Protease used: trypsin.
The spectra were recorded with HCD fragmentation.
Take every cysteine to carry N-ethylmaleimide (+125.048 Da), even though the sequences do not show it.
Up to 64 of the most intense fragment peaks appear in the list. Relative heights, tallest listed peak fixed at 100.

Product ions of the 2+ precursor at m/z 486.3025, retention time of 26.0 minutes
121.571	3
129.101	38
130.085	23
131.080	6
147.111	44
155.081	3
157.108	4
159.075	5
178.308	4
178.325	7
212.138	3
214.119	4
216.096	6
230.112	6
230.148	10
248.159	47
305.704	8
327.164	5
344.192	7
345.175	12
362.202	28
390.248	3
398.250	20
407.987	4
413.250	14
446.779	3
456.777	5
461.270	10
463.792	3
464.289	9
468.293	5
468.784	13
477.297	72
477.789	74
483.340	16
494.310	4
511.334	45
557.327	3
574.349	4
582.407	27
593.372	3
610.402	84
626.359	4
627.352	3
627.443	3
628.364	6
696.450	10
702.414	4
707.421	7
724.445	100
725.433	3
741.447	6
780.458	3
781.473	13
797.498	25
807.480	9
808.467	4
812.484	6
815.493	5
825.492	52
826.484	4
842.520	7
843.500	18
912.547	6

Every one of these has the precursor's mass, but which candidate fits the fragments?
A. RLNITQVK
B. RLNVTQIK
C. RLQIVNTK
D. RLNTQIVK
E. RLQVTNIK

Option C: RLQIVNTK. b and y ions matched in the spectrum: 5 for A, 5 for B, 14 for C, 5 for D and 7 for E.

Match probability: 99%
Ion assignments:
y1: 147.111
y2: 248.159
y3: 362.202
y4: 461.270
y5: 574.349
y6: 702.414
y7: 815.493
b3: 398.250
b4: 511.334
b5: 610.402
b5++: 305.704
b6: 724.445
b7: 825.492
b7++: 413.250
y1-H2O: 129.101
y1-NH3: 130.085
y2-H2O: 230.148
y3-H2O: 344.192
y3-NH3: 345.175
y5-NH3: 557.327
b4-NH3: 494.310
b5-NH3: 593.372
b6-NH3: 707.421
b7-H2O: 807.480
b7-NH3: 808.467
a4: 483.340
a5: 582.407
a6: 696.450
a7: 797.498
p-H2O++: 477.297
p-NH3++: 477.789
internal VN: 214.119
internal NT: 216.096